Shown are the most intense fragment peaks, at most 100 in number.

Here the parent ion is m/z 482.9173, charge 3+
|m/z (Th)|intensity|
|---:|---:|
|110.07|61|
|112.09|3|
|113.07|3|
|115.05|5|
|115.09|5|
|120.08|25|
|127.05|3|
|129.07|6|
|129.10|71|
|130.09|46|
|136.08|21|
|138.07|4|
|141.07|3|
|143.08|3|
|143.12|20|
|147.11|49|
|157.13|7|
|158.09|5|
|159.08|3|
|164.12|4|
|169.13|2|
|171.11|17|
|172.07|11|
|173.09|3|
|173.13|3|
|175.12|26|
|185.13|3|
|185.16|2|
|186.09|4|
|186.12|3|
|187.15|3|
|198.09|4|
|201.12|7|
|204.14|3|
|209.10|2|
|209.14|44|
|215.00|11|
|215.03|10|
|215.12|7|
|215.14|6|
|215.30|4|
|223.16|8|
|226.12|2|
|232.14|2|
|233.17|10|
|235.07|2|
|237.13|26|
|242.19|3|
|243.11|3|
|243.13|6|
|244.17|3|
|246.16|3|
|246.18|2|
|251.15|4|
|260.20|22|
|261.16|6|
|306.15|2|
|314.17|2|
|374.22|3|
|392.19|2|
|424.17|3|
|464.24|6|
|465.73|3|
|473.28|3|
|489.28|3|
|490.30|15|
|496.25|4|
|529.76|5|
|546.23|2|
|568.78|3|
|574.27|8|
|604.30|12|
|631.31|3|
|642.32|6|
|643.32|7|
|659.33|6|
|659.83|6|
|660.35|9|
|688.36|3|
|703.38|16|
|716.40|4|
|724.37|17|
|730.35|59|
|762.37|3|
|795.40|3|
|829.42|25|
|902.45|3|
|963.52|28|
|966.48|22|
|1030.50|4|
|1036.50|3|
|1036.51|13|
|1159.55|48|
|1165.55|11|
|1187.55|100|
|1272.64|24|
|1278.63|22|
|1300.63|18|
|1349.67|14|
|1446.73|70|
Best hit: AGELRDREMELK
Match probability: 99%
Other contenders: nothing close
Chemical formula: C59H103N19O21S | Theoretical neutral mass: 1445.7297 Da | Mass error: +0.3 ppm | Cleavages seen: 7 of 11 | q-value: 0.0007 | Organism: Brachypodium distachyon | Observed mass: 1445.730 Da
Marked peaks: 112.09 [immonium R-NH3], 129.07 [b2], 129.10 [y1-H2O], 130.09 [y1-NH3], 147.11 [y1], 242.19 [y2-H2O], 260.20 [y2], 464.24 [b8^2], 529.76 [b9^2], 546.23 [int. REME], 631.31 [y5-H2O], 642.32 [b6], 688.36 [y11^2], 902.45 [y7-H2O], 1159.55 [a10], 1187.55 [b10], 1272.64 [a11], 1300.63 [b11], 1446.73 [p]

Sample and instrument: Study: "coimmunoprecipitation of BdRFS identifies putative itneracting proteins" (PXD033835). Sample species: Brachypodium distachyon. The sample: material: leaf; health: healthy; extract: co-immunoprecipitation eluate, in-gel trypsin digest. Digest: trypsin. Spectrometer: Q Exactive HF. Multiply charged fragments may be listed at their singly charged m/z, since the data were charge-deconvoluted.